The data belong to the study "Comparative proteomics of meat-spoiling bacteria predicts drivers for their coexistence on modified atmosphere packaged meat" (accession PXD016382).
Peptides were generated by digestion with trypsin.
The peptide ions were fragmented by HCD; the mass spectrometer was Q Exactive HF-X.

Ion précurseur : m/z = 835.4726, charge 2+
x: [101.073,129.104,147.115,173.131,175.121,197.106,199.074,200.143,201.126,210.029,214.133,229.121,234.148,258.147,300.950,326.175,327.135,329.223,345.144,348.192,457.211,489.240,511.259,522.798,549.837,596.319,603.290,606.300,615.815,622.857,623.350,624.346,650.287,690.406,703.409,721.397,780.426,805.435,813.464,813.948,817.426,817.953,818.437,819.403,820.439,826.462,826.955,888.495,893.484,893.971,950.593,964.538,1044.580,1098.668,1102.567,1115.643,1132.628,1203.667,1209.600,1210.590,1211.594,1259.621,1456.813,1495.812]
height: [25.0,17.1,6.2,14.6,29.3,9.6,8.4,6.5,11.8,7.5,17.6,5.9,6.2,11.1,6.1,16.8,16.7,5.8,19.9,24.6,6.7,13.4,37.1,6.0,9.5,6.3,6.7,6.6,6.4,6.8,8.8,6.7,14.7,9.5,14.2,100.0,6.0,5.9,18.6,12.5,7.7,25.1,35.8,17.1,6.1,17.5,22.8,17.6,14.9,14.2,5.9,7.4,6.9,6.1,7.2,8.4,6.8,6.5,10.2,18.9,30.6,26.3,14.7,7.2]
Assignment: GRGPVATVLVQQGTMR
Est. probability: 90%
Modifications: none
Formula: C70H124N24O21S
Matched intensity: 18%
Cleavages seen: 5 of 15
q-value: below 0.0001
Observed mass: 1668.931 Da
Order taken from the database: G1-R2, G3-V5, T7-V10, Q11-M15
Ions assigned:
m/z 101.073: imm. Q
m/z 175.121: y1
m/z 197.106: b2-NH3
m/z 214.133: b2
m/z 826.462: parent-H2O^2
m/z 826.955: parent-NH3^2
m/z 950.593: b10
m/z 1132.628: y10
m/z 1203.667: y11
m/z 1456.813: y14
m/z 1495.812: b15